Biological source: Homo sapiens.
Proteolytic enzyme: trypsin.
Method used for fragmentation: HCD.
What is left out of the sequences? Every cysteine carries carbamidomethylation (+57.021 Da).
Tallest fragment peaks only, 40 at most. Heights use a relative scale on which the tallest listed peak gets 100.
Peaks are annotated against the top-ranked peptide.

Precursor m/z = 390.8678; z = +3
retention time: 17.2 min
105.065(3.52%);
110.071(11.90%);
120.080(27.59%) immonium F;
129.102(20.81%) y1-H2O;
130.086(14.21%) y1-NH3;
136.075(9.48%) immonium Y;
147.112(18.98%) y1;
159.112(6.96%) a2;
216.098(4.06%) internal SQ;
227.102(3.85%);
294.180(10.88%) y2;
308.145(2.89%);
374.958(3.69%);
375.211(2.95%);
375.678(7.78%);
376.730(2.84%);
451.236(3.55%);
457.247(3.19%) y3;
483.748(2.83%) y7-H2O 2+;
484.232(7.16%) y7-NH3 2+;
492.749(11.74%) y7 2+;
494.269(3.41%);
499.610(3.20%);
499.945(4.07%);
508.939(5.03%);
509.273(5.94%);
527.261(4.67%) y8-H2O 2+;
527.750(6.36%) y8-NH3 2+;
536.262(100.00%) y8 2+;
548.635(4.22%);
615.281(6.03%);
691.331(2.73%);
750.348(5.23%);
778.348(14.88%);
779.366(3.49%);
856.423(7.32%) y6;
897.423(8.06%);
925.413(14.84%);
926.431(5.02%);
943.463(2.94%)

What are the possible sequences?
VSQNREYFK
Match confidence: 99%
Other candidates: n/a

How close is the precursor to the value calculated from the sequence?
That is an error of -1.2 ppm, since the calculated m/z is 390.8683.

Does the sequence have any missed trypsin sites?
1 altogether: after R5.